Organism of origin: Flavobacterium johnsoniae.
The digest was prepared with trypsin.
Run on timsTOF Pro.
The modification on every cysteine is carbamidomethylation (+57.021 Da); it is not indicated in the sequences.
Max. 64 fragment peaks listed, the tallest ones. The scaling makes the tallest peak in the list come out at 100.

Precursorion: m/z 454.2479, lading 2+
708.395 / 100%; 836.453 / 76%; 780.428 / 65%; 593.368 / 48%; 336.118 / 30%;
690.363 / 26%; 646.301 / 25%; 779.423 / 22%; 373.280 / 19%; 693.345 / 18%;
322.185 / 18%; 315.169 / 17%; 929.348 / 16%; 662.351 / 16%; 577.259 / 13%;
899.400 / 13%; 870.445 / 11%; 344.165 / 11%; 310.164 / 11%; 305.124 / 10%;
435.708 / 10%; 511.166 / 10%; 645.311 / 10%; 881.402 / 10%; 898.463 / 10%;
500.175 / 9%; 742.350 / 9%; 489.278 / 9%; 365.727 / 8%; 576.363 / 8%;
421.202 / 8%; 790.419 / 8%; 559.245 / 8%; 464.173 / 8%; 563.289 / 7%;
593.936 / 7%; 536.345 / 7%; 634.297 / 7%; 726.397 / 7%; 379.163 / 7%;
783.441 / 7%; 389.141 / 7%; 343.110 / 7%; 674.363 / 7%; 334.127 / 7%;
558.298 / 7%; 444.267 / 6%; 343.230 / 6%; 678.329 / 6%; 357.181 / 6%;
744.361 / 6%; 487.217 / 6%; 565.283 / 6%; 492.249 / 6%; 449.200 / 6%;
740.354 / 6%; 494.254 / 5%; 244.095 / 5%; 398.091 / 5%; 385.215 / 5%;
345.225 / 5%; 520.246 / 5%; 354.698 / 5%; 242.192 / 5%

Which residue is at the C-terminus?
K, that is, lysine.

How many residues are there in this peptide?
Residue count: 9.

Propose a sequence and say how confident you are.
AGADGYLLK 99%

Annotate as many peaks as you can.
373.28 = y3 | 536.35 = y4 | 593.37 = y5 | 708.40 = y6 | 354.70 = y6++ | 779.42 = y7 | 836.45 = y8 | 244.10 = int. GAD | 336.12 = int. DGY | 449.20 = int. DGYL

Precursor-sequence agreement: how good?
Referenced to the computed m/z of 454.2478, the error is +0.2 ppm.

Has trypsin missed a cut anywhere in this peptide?
It has none.

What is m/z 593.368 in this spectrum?
The peak at m/z 593.368 belongs to y5, i.e. the last 5 residues (GYLLK), charge 1+.

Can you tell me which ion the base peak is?
m/z 708.395 is assigned as y6, that is, the last 6 residues (DGYLLK), charge 1+.